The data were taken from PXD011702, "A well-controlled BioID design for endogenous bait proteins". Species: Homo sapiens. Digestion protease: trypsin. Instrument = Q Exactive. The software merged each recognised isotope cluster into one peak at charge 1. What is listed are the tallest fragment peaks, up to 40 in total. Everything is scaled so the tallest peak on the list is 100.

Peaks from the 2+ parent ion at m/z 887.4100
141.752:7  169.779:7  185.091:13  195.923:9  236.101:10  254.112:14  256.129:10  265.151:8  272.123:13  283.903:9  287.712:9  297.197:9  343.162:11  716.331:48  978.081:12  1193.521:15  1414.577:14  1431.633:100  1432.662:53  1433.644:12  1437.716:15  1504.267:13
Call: SPSAPAATSSASSSTSSYK (prob. 0.60)
Measured neutral mass: 1772.805 Da
Matched peaks:
185.091 b2
254.112 b3-H2O
256.129 int(PSA)
272.123 b3
343.162 b4
716.331 y15^2+
1431.633 y15